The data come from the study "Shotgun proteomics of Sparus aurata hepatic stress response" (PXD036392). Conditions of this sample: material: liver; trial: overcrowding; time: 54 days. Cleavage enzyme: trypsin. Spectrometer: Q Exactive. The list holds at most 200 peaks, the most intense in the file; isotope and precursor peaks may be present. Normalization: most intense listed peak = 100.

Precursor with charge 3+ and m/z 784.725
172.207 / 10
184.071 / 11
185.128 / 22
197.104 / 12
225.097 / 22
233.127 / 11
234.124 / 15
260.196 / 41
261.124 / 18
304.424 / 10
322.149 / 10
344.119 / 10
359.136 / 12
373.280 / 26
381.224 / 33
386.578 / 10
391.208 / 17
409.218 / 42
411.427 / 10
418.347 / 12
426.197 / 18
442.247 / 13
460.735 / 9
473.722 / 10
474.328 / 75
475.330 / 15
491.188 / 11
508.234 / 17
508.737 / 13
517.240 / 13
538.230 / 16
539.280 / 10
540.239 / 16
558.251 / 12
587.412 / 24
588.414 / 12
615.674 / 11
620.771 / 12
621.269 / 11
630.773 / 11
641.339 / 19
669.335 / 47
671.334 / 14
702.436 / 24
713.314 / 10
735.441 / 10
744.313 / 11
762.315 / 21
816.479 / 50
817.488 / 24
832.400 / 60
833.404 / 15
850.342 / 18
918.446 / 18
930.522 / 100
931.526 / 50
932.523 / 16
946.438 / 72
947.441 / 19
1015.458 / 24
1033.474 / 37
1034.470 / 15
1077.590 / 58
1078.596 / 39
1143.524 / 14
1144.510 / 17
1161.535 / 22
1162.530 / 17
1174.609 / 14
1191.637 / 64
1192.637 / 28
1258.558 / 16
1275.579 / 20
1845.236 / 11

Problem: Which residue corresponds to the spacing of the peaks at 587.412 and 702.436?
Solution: Difference 115.024, in line with aspartate (D) (residue mass 115.027).

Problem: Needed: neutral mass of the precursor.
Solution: 2351.153 Da = 3 × (m/z − 1.00728).

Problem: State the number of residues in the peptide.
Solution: Number of residues: 20.

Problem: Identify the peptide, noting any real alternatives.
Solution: AISHPYYNSQNFNNDITLLK, 99%

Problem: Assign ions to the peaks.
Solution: y8 (930.522); y4 (474.328); b8 (946.438); y10 (1191.637); b7 (832.400); y9 (1077.590); y8 iso1 (931.526); y7 (816.479); b6 (669.335); b4 (409.218); y2 (260.196); y9 iso1 (1078.596); b9 (1033.474); a4 (381.224); y10 iso1 (1192.637); y3 (373.280); y5 (587.412); y6 (702.436); y7 iso1 (817.488); b9-H2O (1015.458); b10 (1161.535); b2 (185.128); SH internal (225.097); b11 (1275.579); a6 (641.339); b8 iso1 (947.441); a8 (918.446); PY internal (261.124); b10 iso1 (1162.530); b4-H2O (391.208); b9-H2O++ (508.234); b10-NH3 (1144.510); b11-NH3 (1258.558); PYYN internal (538.230); y8 iso2 (932.523); y4 iso1 (475.330); b9 iso1 (1034.470); b7 iso1 (833.404); y10-NH3 (1174.609); b10-H2O (1143.524); b9++ (517.240); b9-H2O++ iso1 (508.737); SH-CO internal (197.104); y5 iso1 (588.414); PY-CO internal (233.127); FNND internal (491.188); SHP internal (322.149); NND internal (344.119); b8++ (473.722)

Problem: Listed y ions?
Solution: y2, y3, y4, y5, y6, y7, y8, y9 and y10.

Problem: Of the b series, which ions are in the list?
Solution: b2, b4, b6, b7, b8, b9, b10 and b11.

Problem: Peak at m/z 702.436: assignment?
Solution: Ion y6 is the peak at m/z 702.436: the last 6 residues (DITLLK), charge 1+.